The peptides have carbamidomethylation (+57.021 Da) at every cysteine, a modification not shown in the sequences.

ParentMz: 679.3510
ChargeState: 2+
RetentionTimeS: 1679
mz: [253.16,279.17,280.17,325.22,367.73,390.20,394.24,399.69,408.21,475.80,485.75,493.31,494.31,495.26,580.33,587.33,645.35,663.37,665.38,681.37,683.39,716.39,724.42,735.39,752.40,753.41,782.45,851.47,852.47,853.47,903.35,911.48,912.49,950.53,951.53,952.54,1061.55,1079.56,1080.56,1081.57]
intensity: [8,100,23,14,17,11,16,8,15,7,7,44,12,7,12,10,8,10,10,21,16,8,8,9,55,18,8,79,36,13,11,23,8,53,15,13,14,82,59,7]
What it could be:
#1 PAPQVSTAVVEPY: almost certain, 99%
Elemental formula: C62H96N14O20 | Mass error: -3.7 ppm | Share of listed intensity explained: 75% | Cleavages seen: 8 of 12 | Neutral mass: 1356.687 Da | Order not fixed by the main ion series: P1-Q4, P12-Y13
Fragment matches: 279.17 y2, 390.20 y3-H2O, 394.24 b4, 408.21 y3, 493.31 b5, 494.31 b5 iso1, 580.33 b6, 663.37 b7-H2O, 681.37 b7, 724.42 a8, 735.39 b8-NH3, 752.40 b8, 753.41 b8 iso1, 851.47 b9, 852.47 b9 iso1, 950.53 b10, 951.53 b10 iso1, 1061.55 b11-H2O, 1079.56 b11, 1080.56 b11 iso1

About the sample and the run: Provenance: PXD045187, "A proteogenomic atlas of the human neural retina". Taxon: Homo sapiens. Retina homogenised, reduced/alkylated, in-solution digestion with trypsin, chymotrypsin or LysC+AspN; Evosep One C18 (30 samples/day), timsTOF Pro 2, positive mode dda-PASEF. Proteins were subjected to digestion with chymotrypsin. Measured on timsTOF Pro 2. Fragment m/z values are accurate only to about 0.5.